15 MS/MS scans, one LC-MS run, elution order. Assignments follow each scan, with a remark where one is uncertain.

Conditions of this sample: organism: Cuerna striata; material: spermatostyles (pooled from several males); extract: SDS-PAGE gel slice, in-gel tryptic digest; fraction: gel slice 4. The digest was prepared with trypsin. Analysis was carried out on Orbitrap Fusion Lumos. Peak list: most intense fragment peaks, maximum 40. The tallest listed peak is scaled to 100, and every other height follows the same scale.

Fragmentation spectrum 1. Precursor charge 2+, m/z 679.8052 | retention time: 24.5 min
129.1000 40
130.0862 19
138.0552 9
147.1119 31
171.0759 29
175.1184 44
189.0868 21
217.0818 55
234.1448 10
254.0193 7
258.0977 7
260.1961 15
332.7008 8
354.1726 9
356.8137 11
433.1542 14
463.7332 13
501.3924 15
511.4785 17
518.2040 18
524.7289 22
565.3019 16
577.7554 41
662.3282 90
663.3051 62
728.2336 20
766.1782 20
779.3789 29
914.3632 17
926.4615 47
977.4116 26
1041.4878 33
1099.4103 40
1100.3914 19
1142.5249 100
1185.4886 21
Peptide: TDTDASDKENLK with a sodium ion in place of a proton (+21.982 Da); the site is not settled
Certainty: 90%
Precursor neutral mass: 1357.596 Da
Fragment ions:
* 147.1119 = y1
* 260.1961 = y2
* 926.4615 = y8
* 463.7332 = y8²⁺
* 1041.4878 = y9
* 1142.5249 = y10
* 217.0818 = b2
* 433.1542 = b4
* 728.2336 = b7
* 1099.4103 = b10
* 130.0862 = y1-NH3
* 189.0868 = a2

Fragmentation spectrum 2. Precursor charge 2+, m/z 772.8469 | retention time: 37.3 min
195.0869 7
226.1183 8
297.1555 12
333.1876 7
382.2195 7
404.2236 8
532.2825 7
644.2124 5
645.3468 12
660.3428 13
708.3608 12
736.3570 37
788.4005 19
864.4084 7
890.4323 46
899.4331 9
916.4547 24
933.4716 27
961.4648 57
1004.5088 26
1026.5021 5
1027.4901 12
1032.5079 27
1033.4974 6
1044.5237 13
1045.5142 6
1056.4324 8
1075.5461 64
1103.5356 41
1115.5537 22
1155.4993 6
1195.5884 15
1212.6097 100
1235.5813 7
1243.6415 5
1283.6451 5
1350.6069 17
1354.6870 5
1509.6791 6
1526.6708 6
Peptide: no confident match
Precursor neutral mass: 1543.679 Da

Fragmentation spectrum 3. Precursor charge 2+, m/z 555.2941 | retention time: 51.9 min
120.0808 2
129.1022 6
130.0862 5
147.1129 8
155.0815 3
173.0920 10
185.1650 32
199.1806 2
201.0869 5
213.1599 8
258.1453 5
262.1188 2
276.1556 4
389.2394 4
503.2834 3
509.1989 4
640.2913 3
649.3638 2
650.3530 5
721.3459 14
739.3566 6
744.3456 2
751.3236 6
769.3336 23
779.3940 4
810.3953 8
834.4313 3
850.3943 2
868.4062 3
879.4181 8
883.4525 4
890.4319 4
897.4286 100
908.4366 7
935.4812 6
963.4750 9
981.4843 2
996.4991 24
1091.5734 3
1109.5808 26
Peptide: LVSAVNDIEK, carrying a sodium ion in place of a proton (+21.982 Da) at an undetermined site
Certainty: 90%
Precursor neutral mass: 1108.574 Da
Fragment ions:
* 147.1129 = y1
* 276.1556 = y2
* 389.2394 = y3
* 640.2913 = y5
* 739.3566 = y6
* 810.3953 = y7
* 897.4286 = y8
* 996.4991 = y9
* 213.1599 = b2
* 721.3459 = b7
* 834.4313 = b8
* 963.4750 = b9
* 129.1022 = y1-H2O
* 130.0862 = y1-NH3
* 258.1453 = y2-H2O
* 879.4181 = y8-H2O
* 185.1650 = a2
* 935.4812 = a9
* 1109.5808 = precursor

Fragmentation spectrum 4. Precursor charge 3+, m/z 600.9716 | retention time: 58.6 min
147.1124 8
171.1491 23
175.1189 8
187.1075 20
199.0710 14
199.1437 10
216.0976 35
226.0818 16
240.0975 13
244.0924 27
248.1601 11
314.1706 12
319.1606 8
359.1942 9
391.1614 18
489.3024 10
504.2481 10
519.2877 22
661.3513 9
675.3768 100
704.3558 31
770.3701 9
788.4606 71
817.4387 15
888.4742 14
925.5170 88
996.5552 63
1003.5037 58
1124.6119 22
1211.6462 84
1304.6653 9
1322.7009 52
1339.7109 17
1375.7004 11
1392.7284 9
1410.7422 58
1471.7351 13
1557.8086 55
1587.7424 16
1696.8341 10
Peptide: PQTRTC(cam)FHPGVSGLSR with an M+1 precursor
Certainty: 25%
Lower-ranked matches: WAPYSSTVFAAVTVDGK with an M+2 precursor (10%)
Another sequence also explains some of the peaks.
Precursor neutral mass: 1799.893 Da (M+1 peak)
Fragment ions (best match):
* 175.1189 = y1
* 519.2877 = y5
* 675.3768 = y7

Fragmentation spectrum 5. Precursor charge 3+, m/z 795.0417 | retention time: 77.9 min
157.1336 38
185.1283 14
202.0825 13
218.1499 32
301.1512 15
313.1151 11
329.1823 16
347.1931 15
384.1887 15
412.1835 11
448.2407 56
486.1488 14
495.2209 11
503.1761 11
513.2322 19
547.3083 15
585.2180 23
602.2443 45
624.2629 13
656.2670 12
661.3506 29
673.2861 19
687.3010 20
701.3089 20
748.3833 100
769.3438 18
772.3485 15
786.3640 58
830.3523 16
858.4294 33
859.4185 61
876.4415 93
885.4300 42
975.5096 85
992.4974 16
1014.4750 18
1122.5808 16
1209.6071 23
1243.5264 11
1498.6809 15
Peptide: AIN(deam)GESNVVEC(cam)SFVQSNVTEAK
Certainty: 85%
Lower-ranked matches: AINGESN(deam)VVEC(cam)SFVQSNVTEAK (5%)
The fragments leave the site open.
Molecular formula: C99H159N27O39S
Calculated monoisotopic mass: 2382.1009 Da
Source protein: Malate dehydrogenase (g.17591, A0A1B6F1E5)
Precursor neutral mass: 2382.103 Da
Stretches of unproven order: A1-I2, N3-N7, A21-K22
Fragment ions (best match):
* 218.1499 = y2
* 347.1931 = y3
* 448.2407 = y4
* 547.3083 = y5
* 661.3506 = y6
* 748.3833 = y7
* 876.4415 = y8
* 975.5096 = y9
* 1122.5808 = y10
* 1209.6071 = y11
* 1498.6809 = y13
* 185.1283 = b2
* 687.3010 = b7
* 786.3640 = b8
* 885.4300 = b9
* 1014.4750 = b10
* 329.1823 = y3-H2O
* 858.4294 = y8-H2O
* 859.4185 = y8-NH3
* 1243.5264 = b12-H2O
* 157.1336 = a2
* 202.0825 = internal-SN
* 301.1512 = internal-SNV

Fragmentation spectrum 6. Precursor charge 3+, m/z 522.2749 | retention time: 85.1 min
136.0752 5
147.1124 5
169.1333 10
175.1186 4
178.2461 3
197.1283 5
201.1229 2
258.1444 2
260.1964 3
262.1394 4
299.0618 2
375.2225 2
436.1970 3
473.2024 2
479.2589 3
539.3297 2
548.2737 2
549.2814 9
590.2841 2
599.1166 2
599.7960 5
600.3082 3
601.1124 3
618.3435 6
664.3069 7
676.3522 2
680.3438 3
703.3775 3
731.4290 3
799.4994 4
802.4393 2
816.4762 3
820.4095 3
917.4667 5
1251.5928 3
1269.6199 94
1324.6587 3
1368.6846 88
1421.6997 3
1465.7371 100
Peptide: none found
Precursor neutral mass: 1563.803 Da

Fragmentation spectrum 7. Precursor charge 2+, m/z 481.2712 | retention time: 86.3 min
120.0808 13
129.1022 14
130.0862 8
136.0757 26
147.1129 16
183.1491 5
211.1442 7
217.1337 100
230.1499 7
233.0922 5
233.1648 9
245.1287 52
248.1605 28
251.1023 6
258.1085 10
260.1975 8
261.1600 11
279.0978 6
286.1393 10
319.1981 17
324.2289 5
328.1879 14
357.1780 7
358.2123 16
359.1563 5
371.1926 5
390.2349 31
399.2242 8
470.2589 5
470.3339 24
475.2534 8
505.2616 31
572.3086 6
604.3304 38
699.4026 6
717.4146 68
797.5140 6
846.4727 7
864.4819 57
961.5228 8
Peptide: PFLVDAATK
Certainty: 99%
Molecular formula: C45H72N10O13
Calculated monoisotopic mass: 960.5280 Da
Precursor neutral mass: 960.528 Da
Stretches of unproven order: none
Fragment ions:
* 147.1129 = y1
* 248.1605 = y2
* 319.1981 = y3
* 390.2349 = y4
* 505.2616 = y5
* 604.3304 = y6
* 717.4146 = y7
* 864.4819 = y8
* 245.1287 = b2
* 358.2123 = b3
* 572.3086 = b5
* 129.1022 = y1-H2O
* 130.0862 = y1-NH3
* 230.1499 = y2-H2O
* 699.4026 = y7-H2O
* 846.4727 = y8-H2O
* 217.1337 = a2
* 233.1648 = internal-FL-CO
* 258.1085 = internal-DAA
* 261.1600 = internal-FL
* 286.1393 = internal-VDA
* 328.1879 = internal-LVD
* 357.1780 = internal-VDAA
* 359.1563 = internal-DAAT
* 399.2242 = internal-LVDA
* 475.2534 = internal-FLVD
* 120.0808 = imm(F)

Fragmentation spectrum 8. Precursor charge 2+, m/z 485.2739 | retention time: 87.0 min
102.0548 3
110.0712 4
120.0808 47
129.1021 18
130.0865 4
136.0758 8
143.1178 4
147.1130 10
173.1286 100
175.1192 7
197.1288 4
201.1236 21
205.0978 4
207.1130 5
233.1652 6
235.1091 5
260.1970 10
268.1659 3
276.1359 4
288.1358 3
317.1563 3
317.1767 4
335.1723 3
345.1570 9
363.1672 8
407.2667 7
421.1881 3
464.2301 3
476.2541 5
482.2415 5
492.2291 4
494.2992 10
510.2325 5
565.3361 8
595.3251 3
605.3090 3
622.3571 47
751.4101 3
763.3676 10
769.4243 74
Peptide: SLFGASFLK
Certainty: 99%
Molecular formula: C47H72N10O12
Calculated monoisotopic mass: 968.5331 Da
Source protein: Cytosol aminopeptidase domain-containing protein (g.27273, A0A1B6GLC1)
Precursor neutral mass: 968.533 Da
Stretches of unproven order: S1-L2
Fragment ions:
* 147.1130 = y1
* 260.1970 = y2
* 407.2667 = y3
* 494.2992 = y4
* 565.3361 = y5
* 622.3571 = y6
* 769.4243 = y7
* 201.1236 = b2
* 476.2541 = b5
* 129.1021 = y1-H2O
* 130.0865 = y1-NH3
* 751.4101 = y7-H2O
* 173.1286 = a2
* 205.0978 = internal-FG
* 207.1130 = internal-SF-CO
* 235.1091 = internal-SF
* 276.1359 = internal-FGA
* 363.1672 = internal-FGAS
* 120.0808 = imm(F)

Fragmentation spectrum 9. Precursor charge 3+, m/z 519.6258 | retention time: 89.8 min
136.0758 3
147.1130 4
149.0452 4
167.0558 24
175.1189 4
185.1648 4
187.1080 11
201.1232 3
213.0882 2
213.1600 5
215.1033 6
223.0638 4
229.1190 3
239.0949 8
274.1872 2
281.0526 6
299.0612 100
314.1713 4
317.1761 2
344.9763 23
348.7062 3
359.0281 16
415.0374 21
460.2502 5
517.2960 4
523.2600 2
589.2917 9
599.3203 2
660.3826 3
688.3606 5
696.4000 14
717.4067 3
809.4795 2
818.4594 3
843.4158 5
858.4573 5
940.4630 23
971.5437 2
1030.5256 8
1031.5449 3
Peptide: DVVIVPDTSLAEAVK with an M+1 precursor
Certainty: 85%
Molecular formula: C69H118N16O24
Calculated monoisotopic mass: 1554.8505 Da
Precursor neutral mass: 1555.856 Da (M+1 peak)
Stretches of unproven order: D1-V2, I4-V5, P6-D7, S9-L10, A11-V14
Fragment ions:
* 147.1130 = y1
* 517.2960 = y5
* 717.4067 = y7
* 818.4594 = y8
* 1030.5256 = y10
* 215.1033 = b2
* 314.1713 = b3
* 187.1080 = a2

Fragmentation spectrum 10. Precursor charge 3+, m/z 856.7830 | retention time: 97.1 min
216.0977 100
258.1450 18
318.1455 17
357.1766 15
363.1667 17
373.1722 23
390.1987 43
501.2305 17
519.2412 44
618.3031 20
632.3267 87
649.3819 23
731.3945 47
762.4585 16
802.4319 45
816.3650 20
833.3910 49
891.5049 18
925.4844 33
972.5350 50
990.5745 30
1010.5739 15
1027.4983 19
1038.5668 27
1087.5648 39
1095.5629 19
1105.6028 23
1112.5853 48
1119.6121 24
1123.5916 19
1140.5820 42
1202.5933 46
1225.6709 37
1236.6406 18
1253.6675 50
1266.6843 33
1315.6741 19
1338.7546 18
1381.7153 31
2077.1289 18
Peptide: TNFEANRPPILIDN(deam)GLAVLENEK
Certainty: 99%
Molecular formula: C113H182N30O38
Calculated monoisotopic mass: 2567.3231 Da
Precursor neutral mass: 2567.327 Da
Stretches of unproven order: T1-N2, A5-R7, G15-L16, N21-K23
Fragment ions:
* 390.1987 = y3
* 519.2412 = y4
* 632.3267 = y5
* 731.3945 = y6
* 802.4319 = y7
* 972.5350 = y9
* 1087.5648 = y10
* 1202.5933 = y11
* 1315.6741 = y12
* 2077.1289 = y19
* 216.0977 = b2
* 363.1667 = b3
* 833.3910 = b7
* 1027.4983 = b9
* 1140.5820 = b10
* 1253.6675 = b11
* 258.1450 = y2-H2O
* 373.1722 = y3-NH3
* 501.2305 = y4-H2O
* 816.3650 = b7-NH3
* 1236.6406 = b11-NH3
* 1112.5853 = a10
* 1225.6709 = a11
* 357.1766 = internal-LEN

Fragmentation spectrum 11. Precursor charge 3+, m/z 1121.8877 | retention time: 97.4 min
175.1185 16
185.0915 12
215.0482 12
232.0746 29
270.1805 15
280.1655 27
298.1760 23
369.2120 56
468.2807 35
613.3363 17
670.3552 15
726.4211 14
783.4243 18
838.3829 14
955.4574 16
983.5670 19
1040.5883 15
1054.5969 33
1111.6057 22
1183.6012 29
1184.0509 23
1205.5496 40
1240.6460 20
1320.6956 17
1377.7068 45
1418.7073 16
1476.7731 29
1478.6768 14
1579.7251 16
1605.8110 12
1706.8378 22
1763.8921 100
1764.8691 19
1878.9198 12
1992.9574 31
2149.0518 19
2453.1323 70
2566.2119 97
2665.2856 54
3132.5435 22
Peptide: AC(cam)PSIAVVLSGC(cam)GVNDGTEVHE(cam)ASAVLSHITR
Certainty: 50%
Lower-ranked matches: AC(cam)PSIAVVLSGC(cam)GVNDGTEVH(cam)EASAVLSHITR (20%)
The fragments leave the site open.
Precursor neutral mass: 3362.641 Da
Fragment ions (best match):
* 175.1185 = y1
* 613.3363 = y5
* 726.4211 = y6
* 983.5670 = y9
* 1054.5969 = y10
* 1240.6460 = y11
* 1377.7068 = y12
* 1476.7731 = y13
* 1605.8110 = y14
* 1763.8921 = y16
* 1878.9198 = y17
* 1992.9574 = y18
* 2149.0518 = y20
* 2453.1323 = y23
* 2566.2119 = y24
* 2665.2856 = y25
* 3132.5435 = y30
* 232.0746 = b2
* 185.0915 = internal-PS
* 270.1805 = internal-AVV
* 280.1655 = internal-PSI-H2O
* 298.1760 = internal-PSI
* 369.2120 = internal-PSIA
* 468.2807 = internal-PSIAV

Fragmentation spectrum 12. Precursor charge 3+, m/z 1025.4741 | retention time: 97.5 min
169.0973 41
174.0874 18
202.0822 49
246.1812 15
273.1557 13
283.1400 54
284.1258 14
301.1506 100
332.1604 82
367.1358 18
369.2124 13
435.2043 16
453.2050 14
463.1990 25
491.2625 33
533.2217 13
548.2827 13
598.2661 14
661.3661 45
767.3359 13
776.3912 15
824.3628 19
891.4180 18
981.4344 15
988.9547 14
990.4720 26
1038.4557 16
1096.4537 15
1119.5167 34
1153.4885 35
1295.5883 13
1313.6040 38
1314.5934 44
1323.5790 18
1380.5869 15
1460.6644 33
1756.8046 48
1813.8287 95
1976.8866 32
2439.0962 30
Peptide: NSVFSTPAYMYGPAQFH(cam)EVDDGIGGMVK
Certainty: 75%
Precursor neutral mass: 3073.400 Da
Fragment ions:
* 246.1812 = y2
* 491.2625 = y5
* 661.3661 = y7
* 776.3912 = y8
* 891.4180 = y9
* 990.4720 = y10
* 1119.5167 = y11
* 1313.6040 = y12
* 1460.6644 = y13
* 1756.8046 = y16
* 1813.8287 = y17
* 1976.8866 = y18
* 988.9547 = y18²⁺
* 2439.0962 = y22
* 202.0822 = b2
* 301.1506 = b3
* 1295.5883 = y12-H2O
* 283.1400 = b3-H2O
* 284.1258 = b3-NH3
* 174.0874 = a2
* 273.1557 = a3
* 169.0973 = internal-PA
* 332.1604 = internal-PAY
* 463.1990 = internal-PAYM
* 767.3359 = internal-PAQFH(cam)E

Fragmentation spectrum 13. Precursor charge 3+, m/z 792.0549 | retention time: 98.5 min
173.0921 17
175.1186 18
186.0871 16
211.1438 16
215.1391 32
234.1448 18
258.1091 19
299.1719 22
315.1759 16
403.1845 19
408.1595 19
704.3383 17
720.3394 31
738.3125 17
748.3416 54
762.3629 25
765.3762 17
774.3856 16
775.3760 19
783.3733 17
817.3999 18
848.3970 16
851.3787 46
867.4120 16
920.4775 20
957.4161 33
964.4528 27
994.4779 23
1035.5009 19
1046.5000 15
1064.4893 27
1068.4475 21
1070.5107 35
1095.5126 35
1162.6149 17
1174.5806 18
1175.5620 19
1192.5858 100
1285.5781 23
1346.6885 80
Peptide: LAMQEFMILPTGATSFTE(cam)AMK
Certainty: 25%
Lower-ranked matches: LAMQEFMILPTGATSFTEAM(cam)K (10%); EAEQALQNLGHILTAADSDYSK (5%)
Precursor neutral mass: 2373.143 Da
Fragment ions (best match):
* 783.3733 = y6
* 1095.5126 = y19²⁺
* 720.3394 = b6
* 851.3787 = b7
* 964.4528 = b8
* 1174.5806 = b10

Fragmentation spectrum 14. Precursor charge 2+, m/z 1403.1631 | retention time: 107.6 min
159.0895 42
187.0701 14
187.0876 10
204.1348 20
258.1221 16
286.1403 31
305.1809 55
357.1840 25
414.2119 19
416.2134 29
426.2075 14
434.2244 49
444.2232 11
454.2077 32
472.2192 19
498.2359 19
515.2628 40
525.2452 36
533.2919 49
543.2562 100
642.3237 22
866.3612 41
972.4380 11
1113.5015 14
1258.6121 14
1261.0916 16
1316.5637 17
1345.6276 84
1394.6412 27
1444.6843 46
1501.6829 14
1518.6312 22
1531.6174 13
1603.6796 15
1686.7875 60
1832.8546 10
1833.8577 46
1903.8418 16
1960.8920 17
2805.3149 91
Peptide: unidentified
Precursor neutral mass: 2804.312 Da

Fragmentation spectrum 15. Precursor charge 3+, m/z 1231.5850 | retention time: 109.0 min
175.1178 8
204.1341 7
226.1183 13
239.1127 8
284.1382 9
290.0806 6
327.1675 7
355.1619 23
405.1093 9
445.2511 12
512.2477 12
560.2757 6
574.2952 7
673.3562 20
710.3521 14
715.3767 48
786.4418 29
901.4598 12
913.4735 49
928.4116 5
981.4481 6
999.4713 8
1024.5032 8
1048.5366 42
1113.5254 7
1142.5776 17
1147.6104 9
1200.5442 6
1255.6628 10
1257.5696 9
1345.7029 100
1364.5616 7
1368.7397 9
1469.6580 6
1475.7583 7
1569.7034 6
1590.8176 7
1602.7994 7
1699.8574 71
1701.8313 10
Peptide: HTAPGFVSMANSGPNTN(deam)GC(cam)QFFIITQPTPWLDGK with an M+1 precursor
Certainty: 75%
Lower-ranked matches: HTAPGFVSMANSGPN(deam)TNGC(cam)QFFIITQPTPWLDGK with an M+1 precursor (5%); HTAPGFVSMANSGPNTNGC(cam)Q(deam)FFIITQPTPWLDGK with an M+1 precursor (5%)
Precursor neutral mass: 3691.733 Da (M+1 peak)
Fragment ions (best match):
* 204.1341 = y2
* 715.3767 = y6
* 913.4735 = y8
* 1142.5776 = y10
* 1255.6628 = y11
* 1368.7397 = y12
* 239.1127 = b2
* 710.3521 = b7
* 999.4713 = b10
* 1113.5254 = b11
* 1200.5442 = b12
* 1257.5696 = b13
* 1569.7034 = b16
* 1024.5032 = y9-NH3
* 981.4481 = b10-H2O
* 226.1183 = internal-APG
* 327.1675 = internal-TQP
* 512.2477 = internal-PWLD